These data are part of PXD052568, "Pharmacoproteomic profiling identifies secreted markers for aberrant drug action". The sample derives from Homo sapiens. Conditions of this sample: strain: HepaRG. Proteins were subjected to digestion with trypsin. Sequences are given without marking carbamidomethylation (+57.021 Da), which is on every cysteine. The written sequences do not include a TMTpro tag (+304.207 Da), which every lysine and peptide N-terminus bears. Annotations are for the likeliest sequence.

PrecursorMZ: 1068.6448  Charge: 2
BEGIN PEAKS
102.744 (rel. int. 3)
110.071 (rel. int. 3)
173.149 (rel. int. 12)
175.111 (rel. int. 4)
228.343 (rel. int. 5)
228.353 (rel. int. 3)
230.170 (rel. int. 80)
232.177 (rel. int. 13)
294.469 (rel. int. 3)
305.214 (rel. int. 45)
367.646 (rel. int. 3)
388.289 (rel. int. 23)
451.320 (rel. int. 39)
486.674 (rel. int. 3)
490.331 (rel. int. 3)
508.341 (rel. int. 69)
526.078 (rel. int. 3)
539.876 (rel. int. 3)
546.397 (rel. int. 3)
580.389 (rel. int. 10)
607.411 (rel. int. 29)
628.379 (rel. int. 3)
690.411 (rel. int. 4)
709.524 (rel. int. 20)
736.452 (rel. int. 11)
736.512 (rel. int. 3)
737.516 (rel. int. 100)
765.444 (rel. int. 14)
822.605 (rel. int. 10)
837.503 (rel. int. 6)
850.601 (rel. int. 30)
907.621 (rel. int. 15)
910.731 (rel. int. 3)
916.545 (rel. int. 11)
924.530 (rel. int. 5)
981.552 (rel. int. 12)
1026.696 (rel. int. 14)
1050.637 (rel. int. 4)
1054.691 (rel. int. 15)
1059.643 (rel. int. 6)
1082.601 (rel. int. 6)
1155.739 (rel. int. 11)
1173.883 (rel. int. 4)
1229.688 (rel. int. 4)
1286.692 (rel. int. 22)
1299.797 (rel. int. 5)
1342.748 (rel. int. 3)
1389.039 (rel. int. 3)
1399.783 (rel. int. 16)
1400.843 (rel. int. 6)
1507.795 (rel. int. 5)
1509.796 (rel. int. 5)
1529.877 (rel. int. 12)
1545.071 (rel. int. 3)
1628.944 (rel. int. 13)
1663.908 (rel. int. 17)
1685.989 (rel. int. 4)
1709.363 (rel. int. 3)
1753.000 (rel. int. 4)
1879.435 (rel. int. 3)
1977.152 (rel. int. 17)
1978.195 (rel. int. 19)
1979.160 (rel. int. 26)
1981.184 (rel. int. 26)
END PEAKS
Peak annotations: 451.320 [y1] | 508.341 [y2] | 607.411 [y3] | 736.452 [y4] | 837.503 [y5] | 924.530 [y6] | 981.552 [y7] | 1082.601 [y8] | 1286.692 [y10] | 1399.783 [y11] | 737.516 [b1] | 850.601 [b2] | 907.621 [b3] | 1054.691 [b4] | 1155.739 [b5] | 1299.797 [b7] | 1400.843 [b8] | 1529.877 [b9] | 765.444 [b9(2+)] | 1628.944 [b10] | 490.331 [y2-H2O] | 709.524 [a1] | 822.605 [a2] | 1026.696 [a4] | 1059.643 [precursor-H2O(2+)] | 305.214 [tag ion]
Peptide matches:
1. KIGFTGSTEVGK (0.99)
Chemical formula: C78[13C]21H165N17[15N]6O27 | Error: -1.0 ppm | Share of listed intensity explained: 61% | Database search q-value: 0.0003 | Measured neutral mass: 2135.275 Da | Stretches of unproven order: none